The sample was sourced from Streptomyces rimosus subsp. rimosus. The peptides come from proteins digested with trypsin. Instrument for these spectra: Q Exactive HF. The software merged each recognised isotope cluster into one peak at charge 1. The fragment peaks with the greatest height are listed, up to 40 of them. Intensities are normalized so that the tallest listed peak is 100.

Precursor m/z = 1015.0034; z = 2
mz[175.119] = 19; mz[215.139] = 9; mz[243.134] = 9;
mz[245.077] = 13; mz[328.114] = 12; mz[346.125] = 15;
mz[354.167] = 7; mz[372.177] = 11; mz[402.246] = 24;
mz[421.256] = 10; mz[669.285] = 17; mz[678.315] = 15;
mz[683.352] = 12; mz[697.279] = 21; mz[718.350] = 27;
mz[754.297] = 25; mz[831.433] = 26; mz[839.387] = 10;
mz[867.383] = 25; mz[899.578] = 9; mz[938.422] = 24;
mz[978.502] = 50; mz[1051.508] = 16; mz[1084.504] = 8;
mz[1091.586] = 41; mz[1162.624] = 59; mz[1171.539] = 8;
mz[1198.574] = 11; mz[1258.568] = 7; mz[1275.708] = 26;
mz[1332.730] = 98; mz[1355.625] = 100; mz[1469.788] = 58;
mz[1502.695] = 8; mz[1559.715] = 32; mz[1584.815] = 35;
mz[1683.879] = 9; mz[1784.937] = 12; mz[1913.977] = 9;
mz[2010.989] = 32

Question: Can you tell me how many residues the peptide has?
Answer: It contains 18 residues.

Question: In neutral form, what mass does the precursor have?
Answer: Mass (neutral) 2027.992 Da, computed as (m/z − 1.00728) × 2.

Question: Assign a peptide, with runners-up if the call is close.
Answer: DETVDHGLALFLSNDNLR [0.99]

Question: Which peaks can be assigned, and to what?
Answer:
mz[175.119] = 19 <y(1)>; mz[215.139] = 9 <?>; mz[243.134] = 9 <?>;
mz[245.077] = 13 <b(2)>; mz[328.114] = 12 <b(3)-H2O>; mz[346.125] = 15 <b(3)>;
mz[354.167] = 7 <?>; mz[372.177] = 11 <?>; mz[402.246] = 24 <y(3)>;
mz[421.256] = 10 <?>; mz[669.285] = 17 <a(6)>; mz[678.315] = 15 <?>;
mz[683.352] = 12 <?>; mz[697.279] = 21 <b(6)>; mz[718.350] = 27 <y(6)>;
mz[754.297] = 25 <b(7)>; mz[831.433] = 26 <y(7)>; mz[839.387] = 10 <a(8)>;
mz[867.383] = 25 <b(8)>; mz[899.578] = 9 <?>; mz[938.422] = 24 <b(9)>;
mz[978.502] = 50 <y(8)>; mz[1051.508] = 16 <b(10)>; mz[1084.504] = 8 <?>;
mz[1091.586] = 41 <y(9)>; mz[1162.624] = 59 <y(10)>; mz[1171.539] = 8 <?>;
mz[1198.574] = 11 <b(11)>; mz[1258.568] = 7 <?>; mz[1275.708] = 26 <y(11)>;
mz[1332.730] = 98 <y(12)>; mz[1355.625] = 100 <?>; mz[1469.788] = 58 <y(13)>;
mz[1502.695] = 8 <?>; mz[1559.715] = 32 <?>; mz[1584.815] = 35 <y(14)>;
mz[1683.879] = 9 <y(15)>; mz[1784.937] = 12 <y(16)>; mz[1913.977] = 9 <y(17)>;
mz[2010.989] = 32 <?>